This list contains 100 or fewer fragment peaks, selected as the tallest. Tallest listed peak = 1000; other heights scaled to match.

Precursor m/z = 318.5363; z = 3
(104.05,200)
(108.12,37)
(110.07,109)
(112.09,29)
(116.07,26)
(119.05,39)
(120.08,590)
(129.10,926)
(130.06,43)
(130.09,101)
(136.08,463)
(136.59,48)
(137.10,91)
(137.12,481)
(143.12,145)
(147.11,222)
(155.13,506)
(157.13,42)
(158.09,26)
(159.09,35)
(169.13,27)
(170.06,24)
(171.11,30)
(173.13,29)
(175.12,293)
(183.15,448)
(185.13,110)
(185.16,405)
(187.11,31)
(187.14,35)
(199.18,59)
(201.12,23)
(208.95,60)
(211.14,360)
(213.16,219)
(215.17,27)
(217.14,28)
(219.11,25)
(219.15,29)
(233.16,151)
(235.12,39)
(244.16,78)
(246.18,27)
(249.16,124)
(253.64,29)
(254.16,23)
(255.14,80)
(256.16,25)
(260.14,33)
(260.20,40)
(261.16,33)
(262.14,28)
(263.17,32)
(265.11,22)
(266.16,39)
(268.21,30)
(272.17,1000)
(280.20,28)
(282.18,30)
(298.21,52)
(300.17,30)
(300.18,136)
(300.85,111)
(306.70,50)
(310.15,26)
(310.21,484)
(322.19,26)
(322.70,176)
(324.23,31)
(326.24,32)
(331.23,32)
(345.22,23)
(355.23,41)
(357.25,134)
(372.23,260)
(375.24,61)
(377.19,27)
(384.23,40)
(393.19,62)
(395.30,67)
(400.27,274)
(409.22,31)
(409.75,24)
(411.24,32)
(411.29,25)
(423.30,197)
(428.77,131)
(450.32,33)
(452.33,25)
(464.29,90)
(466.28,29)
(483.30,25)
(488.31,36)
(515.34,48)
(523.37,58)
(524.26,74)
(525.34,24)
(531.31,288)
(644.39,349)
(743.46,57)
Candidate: PIVLMKPR - firm, 99%
Molecular formula: C44H80N12O9S; Precursor error: -2.2 ppm; Cleavages seen: 7 of 7; Source protein: Nonsense-mediated mRNA decay factor SMG9 (SMG9, Q9H0W8); Taxon: Homo sapiens; Order not fixed by the main ion series: none
Fragment annotation:
| m/z | ion |
|---|---|
| 104.05 | immonium M |
| 112.09 | immonium R-NH3 |
| 136.59 | y2²⁺ |
| 158.09 | y1-NH3 |
| 175.12 | y1 |
| 183.15 | a2 |
| 211.14 | b2 |
| 254.16 | y2-H2O |
| 255.14 | y2-NH3 |
| 266.16 | y4²⁺ |
| 272.17 | y2 |
| 310.21 | b3 |
| 322.70 | y5²⁺ |
| 326.24 | int IVL |
| 372.23 | y6²⁺ |
| 395.30 | a4 |
| 400.27 | y3 |
| 423.30 | b4 |
| 428.77 | y7²⁺ |
| 531.31 | y4 |
| 644.39 | y5 |
| 743.46 | y6 |

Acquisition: organism=Homo sapiens. Conditions of this sample: material: cells; strain: 143B.TK- and its rho0 derivative (mixed); method: SILAC labelling, Q Exactive; silac mix: rho0 cells versus parental 143B.TK- cells; fraction: pH 11. Protease for the digest: trypsin. These are HCD spectra.